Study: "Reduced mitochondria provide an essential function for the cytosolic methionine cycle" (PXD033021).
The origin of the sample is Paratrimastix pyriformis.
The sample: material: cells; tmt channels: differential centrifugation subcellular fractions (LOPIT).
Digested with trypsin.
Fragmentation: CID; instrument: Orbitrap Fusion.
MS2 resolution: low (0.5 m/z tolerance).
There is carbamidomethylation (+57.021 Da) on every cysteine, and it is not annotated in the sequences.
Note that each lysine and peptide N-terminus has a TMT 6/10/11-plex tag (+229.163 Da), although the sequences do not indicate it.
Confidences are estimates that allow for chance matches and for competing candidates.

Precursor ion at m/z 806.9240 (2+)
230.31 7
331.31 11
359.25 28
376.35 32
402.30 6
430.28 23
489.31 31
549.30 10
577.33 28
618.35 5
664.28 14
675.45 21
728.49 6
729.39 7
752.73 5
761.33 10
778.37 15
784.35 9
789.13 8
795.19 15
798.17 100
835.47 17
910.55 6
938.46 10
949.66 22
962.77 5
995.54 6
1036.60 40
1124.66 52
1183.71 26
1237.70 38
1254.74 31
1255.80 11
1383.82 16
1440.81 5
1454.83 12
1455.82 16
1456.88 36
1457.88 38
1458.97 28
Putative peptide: Q[Deamidated]AFSNCGEIK (confidence 99%)
PTMs: deamidation on Q1
Matched intensity: 74%
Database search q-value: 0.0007
Protein match: Nucleolin S homeolog (PAPYR_8034, A0ABQ8UBH7)
Location: 376-385
Neutral mass: 1611.833 Da
Peak annotations:
331.31 → a1
359.25 → b1
376.35 → y1
402.30 → a2
430.28 → b2
489.31 → y2
549.30 → a3
577.33 → b3
618.35 → y3
664.28 → b4
675.45 → y4
761.33 → b5-NH3
778.37 → b5
798.17 → p-H2O²⁺
835.47 → y5
910.55 → a6
938.46 → b6
949.66 → y6
995.54 → b7
1036.60 → y7
1124.66 → b8
1183.71 → y8
1237.70 → b9
1254.74 → y9
1255.80 → y9 iso1